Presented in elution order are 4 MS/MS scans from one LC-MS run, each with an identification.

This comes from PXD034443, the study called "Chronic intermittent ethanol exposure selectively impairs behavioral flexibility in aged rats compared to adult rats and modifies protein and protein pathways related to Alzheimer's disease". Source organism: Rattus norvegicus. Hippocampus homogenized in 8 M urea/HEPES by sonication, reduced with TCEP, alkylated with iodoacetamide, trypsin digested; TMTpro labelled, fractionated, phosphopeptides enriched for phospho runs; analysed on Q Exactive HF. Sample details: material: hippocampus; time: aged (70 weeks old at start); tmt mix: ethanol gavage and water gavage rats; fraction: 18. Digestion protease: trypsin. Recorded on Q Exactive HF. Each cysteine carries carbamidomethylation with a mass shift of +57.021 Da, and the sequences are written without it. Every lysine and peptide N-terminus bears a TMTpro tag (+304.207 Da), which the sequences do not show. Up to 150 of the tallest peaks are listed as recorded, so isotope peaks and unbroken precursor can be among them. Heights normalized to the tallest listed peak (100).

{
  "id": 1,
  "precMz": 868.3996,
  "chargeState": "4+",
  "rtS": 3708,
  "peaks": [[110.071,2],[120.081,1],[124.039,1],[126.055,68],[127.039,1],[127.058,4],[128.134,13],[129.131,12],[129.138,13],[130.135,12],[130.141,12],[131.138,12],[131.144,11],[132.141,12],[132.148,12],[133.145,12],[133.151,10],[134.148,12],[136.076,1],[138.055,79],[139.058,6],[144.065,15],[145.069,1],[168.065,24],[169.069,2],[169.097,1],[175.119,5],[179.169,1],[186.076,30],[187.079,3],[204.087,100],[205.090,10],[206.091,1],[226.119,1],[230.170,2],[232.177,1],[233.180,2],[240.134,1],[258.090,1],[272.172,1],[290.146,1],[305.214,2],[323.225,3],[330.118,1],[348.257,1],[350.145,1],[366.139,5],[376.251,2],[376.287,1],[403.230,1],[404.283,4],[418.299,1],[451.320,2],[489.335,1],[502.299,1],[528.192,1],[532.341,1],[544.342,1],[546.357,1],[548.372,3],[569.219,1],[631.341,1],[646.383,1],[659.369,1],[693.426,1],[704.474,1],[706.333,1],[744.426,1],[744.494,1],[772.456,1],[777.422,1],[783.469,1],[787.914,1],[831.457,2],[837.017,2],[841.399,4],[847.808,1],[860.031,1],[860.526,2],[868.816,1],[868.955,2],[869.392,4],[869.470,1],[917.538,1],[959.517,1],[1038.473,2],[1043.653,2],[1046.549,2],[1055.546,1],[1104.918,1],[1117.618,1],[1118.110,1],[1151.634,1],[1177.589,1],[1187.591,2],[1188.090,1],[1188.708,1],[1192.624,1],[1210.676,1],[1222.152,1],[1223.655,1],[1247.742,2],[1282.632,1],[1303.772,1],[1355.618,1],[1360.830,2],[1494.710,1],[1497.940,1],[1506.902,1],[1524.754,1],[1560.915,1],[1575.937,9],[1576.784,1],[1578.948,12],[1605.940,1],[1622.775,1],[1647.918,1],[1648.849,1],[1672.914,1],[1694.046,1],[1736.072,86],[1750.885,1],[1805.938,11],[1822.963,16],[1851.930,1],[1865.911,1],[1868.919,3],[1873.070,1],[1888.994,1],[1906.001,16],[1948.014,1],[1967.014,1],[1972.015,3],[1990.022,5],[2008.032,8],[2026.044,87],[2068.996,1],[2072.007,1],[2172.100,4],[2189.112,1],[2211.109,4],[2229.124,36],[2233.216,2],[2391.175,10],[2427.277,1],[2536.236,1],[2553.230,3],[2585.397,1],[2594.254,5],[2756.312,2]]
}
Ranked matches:
1. VQN[Glycan:HexNAc5Hex3Fuc1]MSQSIEVLDR (fairly confident, 90%)
Modifications: an N-glycan of composition HexNAc5Hex3Fuc1 on N3
Matched intensity: 64%
Measured neutral mass: 3469.569 Da
Annotation: 128.13: reporter, 129.13: reporter, 129.14: reporter, 130.14: reporter, 130.14: reporter, 131.14: reporter, 131.14: reporter, 132.14: reporter, 132.15: reporter, 133.15: reporter, 133.15: reporter, 134.15: reporter, 138.06: HexNAc fragment oxonium, 139.06: HexNAc fragment oxonium M+1, 144.07: HexNAc fragment oxonium, 145.07: HexNAc fragment oxonium M+1, 168.07: HexNAc-2H2O oxonium, 169.07: HexNAc-2H2O oxonium M+1, 175.12: y1+, 186.08: HexNAc-H2O oxonium, 187.08: HexNAc-H2O oxonium M+1, 204.09: HexNAc oxonium, 205.09: HexNAc oxonium M+1, 206.09: HexNAc oxonium M+2, 305.21: whole tag, 366.14: HexHexNAc oxonium, 376.29: a1+, 403.23: y3+, 404.28: b1+, 502.30: y4+, 532.34: b2+, 631.34: y5+, 831.46: y7+, 1046.55: y9+, 1177.59: y10+, 1822.96: Y0+, 2026.04: Y1+, 2172.10: Y1+Fuc+, 2229.12: Y2+, 2391.18: Y3+, 2553.23: Y4+

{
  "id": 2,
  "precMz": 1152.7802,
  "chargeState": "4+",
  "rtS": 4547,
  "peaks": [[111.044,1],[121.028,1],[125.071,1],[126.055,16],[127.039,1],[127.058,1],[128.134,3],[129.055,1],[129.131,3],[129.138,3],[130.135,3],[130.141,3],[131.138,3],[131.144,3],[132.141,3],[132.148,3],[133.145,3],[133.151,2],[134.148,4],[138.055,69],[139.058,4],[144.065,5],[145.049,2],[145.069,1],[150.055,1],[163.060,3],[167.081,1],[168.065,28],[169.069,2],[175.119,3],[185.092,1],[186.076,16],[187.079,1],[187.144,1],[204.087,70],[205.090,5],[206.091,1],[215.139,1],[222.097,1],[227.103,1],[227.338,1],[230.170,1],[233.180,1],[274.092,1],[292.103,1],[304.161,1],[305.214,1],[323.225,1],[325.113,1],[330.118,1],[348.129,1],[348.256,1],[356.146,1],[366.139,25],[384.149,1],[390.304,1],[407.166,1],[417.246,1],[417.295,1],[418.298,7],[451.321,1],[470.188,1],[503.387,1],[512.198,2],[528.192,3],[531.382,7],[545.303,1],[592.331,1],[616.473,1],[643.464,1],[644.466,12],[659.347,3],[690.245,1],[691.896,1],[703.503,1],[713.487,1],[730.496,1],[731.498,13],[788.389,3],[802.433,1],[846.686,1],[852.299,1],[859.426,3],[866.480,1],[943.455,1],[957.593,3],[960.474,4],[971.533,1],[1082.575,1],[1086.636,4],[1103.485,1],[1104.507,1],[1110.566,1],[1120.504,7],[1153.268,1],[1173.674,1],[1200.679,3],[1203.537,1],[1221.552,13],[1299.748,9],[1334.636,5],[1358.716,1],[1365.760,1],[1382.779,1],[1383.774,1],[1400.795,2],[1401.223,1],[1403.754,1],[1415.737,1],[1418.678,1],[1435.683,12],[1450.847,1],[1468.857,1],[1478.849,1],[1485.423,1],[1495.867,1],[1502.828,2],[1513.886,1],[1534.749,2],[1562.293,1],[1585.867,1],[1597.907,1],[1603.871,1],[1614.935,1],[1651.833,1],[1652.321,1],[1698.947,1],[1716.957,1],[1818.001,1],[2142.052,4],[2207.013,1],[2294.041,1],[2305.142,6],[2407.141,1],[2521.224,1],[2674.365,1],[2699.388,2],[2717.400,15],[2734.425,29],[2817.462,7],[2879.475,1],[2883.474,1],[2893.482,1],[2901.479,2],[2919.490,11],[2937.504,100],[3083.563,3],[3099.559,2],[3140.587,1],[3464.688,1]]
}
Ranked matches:
1. IIISPEENVTLTCTAENQLER, glycosylated (about 1874 Da of glycan, composition uncertain) (fairly confident, 90%)
Measured neutral mass: 4607.092 Da
Annotation: 128.13: reporter, 129.13: reporter, 129.14: reporter, 130.14: reporter, 130.14: reporter, 131.14: reporter, 131.14: reporter, 132.14: reporter, 132.15: reporter, 133.15: reporter, 133.15: reporter, 134.15: reporter, 138.06: HexNAc fragment oxonium, 139.06: HexNAc fragment oxonium M+1, 144.07: HexNAc fragment oxonium, 145.07: HexNAc fragment oxonium M+1, 167.08: int. SP-H2O, 168.07: HexNAc-2H2O oxonium, 169.07: HexNAc-2H2O oxonium M+1, 175.12: y1+, 185.09: int. SP, 186.08: HexNAc-H2O oxonium, 187.08: HexNAc-H2O oxonium M+1, 187.14: int. TL-CO, 204.09: HexNAc oxonium, 205.09: HexNAc oxonium M+1, 206.09: HexNAc oxonium M+2, 215.14: int. TL, 227.10: int. PE, 304.16: y2+, 305.21: whole tag, 356.15: int. PEE, 366.14: HexHexNAc oxonium, 418.30: b1+, 470.19: int. PEEN, 512.20: HexHexNAcFuc oxonium, 528.19: Hex2HexNAc oxonium, 531.38: b2+, 644.47: b3+, 659.35: y5+, 703.50: a4+, 713.49: b4-H2O+, 731.50: b4+, 788.39: y6+, 859.43: y7+, 957.59: b6+, 960.47: y8+, 1086.64: b7+, 1120.50: y9+, 1200.68: b8+, 1221.55: y10+, 1299.75: b9+, 1334.64: y11+, 1382.78: b10-H2O+, 1383.77: b10-NH3+, 1400.80: b10+, 1435.68: y12+, 1534.75: y13+, 2734.43: Y0+, 2937.50: Y1+, 3083.56: Y1+Fuc+, 3140.59: Y2+

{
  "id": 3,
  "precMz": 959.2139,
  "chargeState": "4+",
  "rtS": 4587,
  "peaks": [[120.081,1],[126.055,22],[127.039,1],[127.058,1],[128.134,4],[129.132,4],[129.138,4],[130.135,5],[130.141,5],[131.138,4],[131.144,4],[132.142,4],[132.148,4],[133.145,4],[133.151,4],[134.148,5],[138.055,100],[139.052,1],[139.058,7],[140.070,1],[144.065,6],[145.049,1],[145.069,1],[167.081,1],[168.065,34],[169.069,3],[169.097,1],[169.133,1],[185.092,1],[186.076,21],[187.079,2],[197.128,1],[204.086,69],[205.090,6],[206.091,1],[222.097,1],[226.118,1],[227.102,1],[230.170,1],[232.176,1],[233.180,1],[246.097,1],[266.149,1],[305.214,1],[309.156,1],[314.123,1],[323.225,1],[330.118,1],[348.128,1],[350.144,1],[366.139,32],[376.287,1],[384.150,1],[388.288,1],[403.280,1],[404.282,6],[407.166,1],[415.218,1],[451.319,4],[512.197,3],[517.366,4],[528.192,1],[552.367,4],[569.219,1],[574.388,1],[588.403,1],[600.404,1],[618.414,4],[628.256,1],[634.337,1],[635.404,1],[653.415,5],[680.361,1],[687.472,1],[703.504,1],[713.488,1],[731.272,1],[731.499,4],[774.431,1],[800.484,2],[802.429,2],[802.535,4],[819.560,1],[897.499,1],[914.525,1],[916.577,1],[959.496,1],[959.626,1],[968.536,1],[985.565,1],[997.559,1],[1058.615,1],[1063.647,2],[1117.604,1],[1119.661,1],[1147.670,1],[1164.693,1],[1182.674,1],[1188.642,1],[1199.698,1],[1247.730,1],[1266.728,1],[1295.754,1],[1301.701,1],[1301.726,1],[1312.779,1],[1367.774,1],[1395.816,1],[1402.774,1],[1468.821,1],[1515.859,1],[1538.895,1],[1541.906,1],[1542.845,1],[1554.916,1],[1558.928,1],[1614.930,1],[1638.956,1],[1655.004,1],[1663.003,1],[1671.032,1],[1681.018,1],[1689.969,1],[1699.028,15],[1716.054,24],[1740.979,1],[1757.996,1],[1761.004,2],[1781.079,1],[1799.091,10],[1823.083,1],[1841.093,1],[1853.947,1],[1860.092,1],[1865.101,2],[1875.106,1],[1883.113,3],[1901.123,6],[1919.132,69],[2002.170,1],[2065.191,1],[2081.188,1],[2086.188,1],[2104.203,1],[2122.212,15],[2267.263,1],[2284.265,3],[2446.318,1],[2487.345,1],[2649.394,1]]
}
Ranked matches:
1. VLTLANFTTK carrying about 2118 Da of N-glycan of unsettled composition (fairly confident, 90%)
Measured neutral mass: 3832.826 Da
Annotation: 128.13: reporter, 129.13: reporter, 129.14: reporter, 130.14: reporter, 130.14: reporter, 131.14: reporter, 131.14: reporter, 132.14: reporter, 132.15: reporter, 133.15: reporter, 133.15: reporter, 134.15: reporter, 138.06: HexNAc fragment oxonium, 139.06: HexNAc fragment oxonium M+1, 144.07: HexNAc fragment oxonium, 145.07: HexNAc fragment oxonium M+1, 168.07: HexNAc-2H2O oxonium, 169.07: HexNAc-2H2O oxonium M+1, 186.08: HexNAc-H2O oxonium, 187.08: HexNAc-H2O oxonium M+1, 204.09: HexNAc oxonium, 205.09: HexNAc oxonium M+1, 206.09: HexNAc oxonium M+2, 305.21: whole tag, 366.14: HexHexNAc oxonium, 376.29: a1+, 404.28: b1+, 451.32: y1+, 512.20: HexHexNAcFuc oxonium, 517.37: b2+, 528.19: Hex2HexNAc oxonium, 552.37: y2+, 618.41: b3+, 635.40: y3-H2O+, 653.42: y3+, 703.50: a4+, 713.49: b4-H2O+, 731.50: b4+, 800.48: y4+, 802.54: b5+, 916.58: b6+, 1063.65: b7+, 1716.05: Y0+, 1919.13: Y1+, 2122.21: Y2+, 2284.27: Y3+

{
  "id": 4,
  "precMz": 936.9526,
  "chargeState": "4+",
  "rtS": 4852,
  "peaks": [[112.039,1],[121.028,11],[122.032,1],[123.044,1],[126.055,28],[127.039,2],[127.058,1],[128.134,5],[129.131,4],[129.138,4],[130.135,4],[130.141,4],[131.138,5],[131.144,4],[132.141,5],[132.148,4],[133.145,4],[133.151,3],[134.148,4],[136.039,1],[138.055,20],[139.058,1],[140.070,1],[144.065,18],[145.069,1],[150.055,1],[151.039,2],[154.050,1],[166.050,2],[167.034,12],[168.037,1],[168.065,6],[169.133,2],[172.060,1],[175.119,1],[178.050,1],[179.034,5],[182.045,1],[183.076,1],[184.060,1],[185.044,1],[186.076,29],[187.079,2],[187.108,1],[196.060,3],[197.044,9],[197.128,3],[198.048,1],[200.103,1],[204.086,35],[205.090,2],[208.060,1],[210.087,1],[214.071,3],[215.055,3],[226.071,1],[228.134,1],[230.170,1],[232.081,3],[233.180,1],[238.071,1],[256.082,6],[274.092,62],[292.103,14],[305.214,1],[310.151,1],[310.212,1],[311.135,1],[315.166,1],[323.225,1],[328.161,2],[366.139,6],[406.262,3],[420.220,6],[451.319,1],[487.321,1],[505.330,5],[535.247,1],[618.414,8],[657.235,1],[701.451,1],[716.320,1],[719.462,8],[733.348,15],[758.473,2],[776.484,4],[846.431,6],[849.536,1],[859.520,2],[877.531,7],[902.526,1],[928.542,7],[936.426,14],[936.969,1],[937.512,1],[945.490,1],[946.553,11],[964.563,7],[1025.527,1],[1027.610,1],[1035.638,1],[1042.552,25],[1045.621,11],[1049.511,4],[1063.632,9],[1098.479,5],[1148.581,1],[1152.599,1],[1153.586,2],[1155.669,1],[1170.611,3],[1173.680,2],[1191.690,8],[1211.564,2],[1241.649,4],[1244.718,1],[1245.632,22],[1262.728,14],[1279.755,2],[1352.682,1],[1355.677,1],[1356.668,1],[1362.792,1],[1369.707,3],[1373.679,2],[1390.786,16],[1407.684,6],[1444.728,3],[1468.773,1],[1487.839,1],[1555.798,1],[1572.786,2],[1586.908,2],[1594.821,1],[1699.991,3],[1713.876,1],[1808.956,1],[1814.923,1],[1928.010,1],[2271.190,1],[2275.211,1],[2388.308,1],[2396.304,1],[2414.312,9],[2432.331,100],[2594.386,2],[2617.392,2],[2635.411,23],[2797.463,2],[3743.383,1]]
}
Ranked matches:
1. TVLTGTSVQAQPVLPTDSASR plus O-linked sugar of composition HexNAc2Hex2NeuAc2 (+1312.455 Da), site not determined (fairly confident, 90%)
Measured neutral mass: 3743.781 Da
Annotation: 128.13: reporter, 129.13: reporter, 129.14: reporter, 130.14: reporter, 130.14: reporter, 131.14: reporter, 131.14: reporter, 132.14: reporter, 132.15: reporter, 133.15: reporter, 133.15: reporter, 134.15: reporter, 138.06: HexNAc fragment oxonium, 139.06: HexNAc fragment oxonium M+1, 144.07: HexNAc fragment oxonium, 145.07: HexNAc fragment oxonium M+1, 168.07: HexNAc-2H2O oxonium, 169.13: int. PV-CO, 175.12: y1+, 186.08: HexNAc-H2O oxonium, 187.08: HexNAc-H2O oxonium M+1, 187.11: int. SV, 197.13: int. PV, 200.10: int. QA, 204.09: HexNAc oxonium, 205.09: HexNAc oxonium M+1, 228.13: int. VQ, 274.09: NeuAc-H2O oxonium, 292.10: NeuAc oxonium, 305.21: whole tag, 310.21: int. PVL, 315.17: int. SVQ, 328.16: int. QAQ, 366.14: HexHexNAc oxonium, 406.26: b1+, 420.22: y4+, 505.33: b2+, 618.41: b3+, 716.32: y7-NH3+, 719.46: b4+, 733.35: y7+, 758.47: b5-H2O+, 776.48: b5+, 846.43: y8+, 849.54: a6+, 859.52: b6-H2O+, 877.53: b6+, 946.55: b7-H2O+, 964.56: b7+, 1025.53: y10-NH3+, 1035.64: a8+, 1042.55: y10+, 1045.62: b8-H2O+, 1063.63: b8+, 1153.59: y11-NH3+, 1170.61: y11+, 1173.68: b9-H2O+, 1191.69: b9+, 1241.65: y12+, 1262.73: b10+, 1362.79: a11+, 1369.71: y13+, 1390.79: b11+, 1487.84: b12+, 1555.80: y15+, 1586.91: b13+, 1699.99: b14+, 1713.88: y17+, 1814.92: y18+, 2432.33: Y0+, 2635.41: Y1+